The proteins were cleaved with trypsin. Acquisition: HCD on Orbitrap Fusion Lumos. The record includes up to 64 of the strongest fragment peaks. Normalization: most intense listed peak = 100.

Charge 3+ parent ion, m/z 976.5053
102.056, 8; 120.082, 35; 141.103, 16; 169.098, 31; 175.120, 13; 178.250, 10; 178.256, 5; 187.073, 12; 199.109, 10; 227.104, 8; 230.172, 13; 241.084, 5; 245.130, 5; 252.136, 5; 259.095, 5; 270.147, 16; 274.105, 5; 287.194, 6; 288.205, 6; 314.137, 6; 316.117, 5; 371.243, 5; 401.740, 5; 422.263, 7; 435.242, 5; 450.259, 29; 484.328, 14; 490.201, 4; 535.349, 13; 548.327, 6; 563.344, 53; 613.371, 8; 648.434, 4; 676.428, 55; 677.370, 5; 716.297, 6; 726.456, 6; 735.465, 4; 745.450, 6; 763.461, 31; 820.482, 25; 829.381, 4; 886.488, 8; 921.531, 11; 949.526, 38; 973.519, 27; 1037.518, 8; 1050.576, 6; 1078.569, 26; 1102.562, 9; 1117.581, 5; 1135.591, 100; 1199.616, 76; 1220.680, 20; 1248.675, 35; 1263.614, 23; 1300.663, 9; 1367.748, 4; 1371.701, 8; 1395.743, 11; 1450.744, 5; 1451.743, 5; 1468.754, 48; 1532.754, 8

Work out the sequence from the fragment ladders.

The neutral mass of the precursor (m/z 976.5053, 3+) is 2926.494 Da.

Series: y; read from: C-terminus; start: water plus a proton (19.018):
y1 175.120: +156.102 = R
y2 288.205: +113.085 = L/I
y3 435.242: +147.037 = M(+15.99)
y4 548.327: +113.085 = L/I
y5 677.370: +129.043 = E
y(n) 1037.518: +360.148 = an open gap
y(n) 1263.614: +226.096 = a gap, perhaps E + P
y(n) 1532.754: +269.140 = an open gap
Difference between MH+ and the last y ion: 1394.75 = an open gap

The b series is read from the N-terminus and starts from a proton (1.007):
b1 287.194: +286.187 = G with the terminal +229.16
b2 450.259: +163.065 = Y
b3 563.344: +113.085 = L/I
b4 676.428: +113.084 = L/I
b5 763.461: +87.033 = S
b6 820.482: +57.021 = G
b7 949.526: +129.044 = E
b8 1078.569: +129.043 = E
b9 1135.591: +57.022 = G
b10 1248.675: +113.084 = L/I
b11 1395.743: +147.068 = F

What the steps support is (tmt)-GYLLSGEEGLF[269.140 Da][226.096 Da][360.148 Da]ELM(ox)LR; they leave the rest open. Leu and Ile weigh the same, so both are written L.

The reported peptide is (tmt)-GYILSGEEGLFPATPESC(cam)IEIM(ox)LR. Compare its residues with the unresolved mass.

PAT accounts for the 269.140 gap (calc. 269.138).
PE accounts for the 226.096 gap (calc. 226.095).
SC(cam)I accounts for the 360.148 gap (calc. 360.147).
Peptide mass: 2926.466 Da (calculated).

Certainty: 99%
Annotation:
  175.120 y1
  288.205 y2
  435.242 y3
  548.327 y4
  677.370 y5
  1037.518 y8
  1263.614 y10
  1532.754 y13
  287.194 b1
  450.259 b2
  563.344 b3
  676.428 b4
  763.461 b5
  820.482 b6
  949.526 b7
  1078.569 b8
  1135.591 b9
  1248.675 b10
  1395.743 b11
  371.243 y3-CH4SO
  484.328 y4-CH4SO
  613.371 y5-CH4SO
  726.456 y6-CH4SO
  886.488 y7-CH4SO
  973.519 y8-CH4SO
  1102.562 y9-CH4SO
  1199.616 y10-CH4SO
  1300.663 y11-CH4SO
  1371.701 y12-CH4SO
  1468.754 y13-CH4SO
  745.450 b5-H2O
  1117.581 b9-H2O
  422.263 a2
  535.349 a3
  648.434 a4
  735.465 a5
  921.531 a7
  1050.576 a8
  1220.680 a10
  1367.748 a11
  141.103 int. PA-CO
  169.098 int. PA
  187.073 int. GE
  199.109 int. TP
  227.104 int. PE
  241.084 int. EE-H2O
  245.130 int. FP
  252.136 int. PAT-H2O
  259.095 int. EE
  270.147 int. PAT
  274.105 int. SGE
  314.137 int. PES
  316.117 int. GEE
  490.201 int. ESC(cam)I
  716.297 int. PESC(cam)IE
  102.056 imm. E
  120.082 imm. F
  230.172 whole tag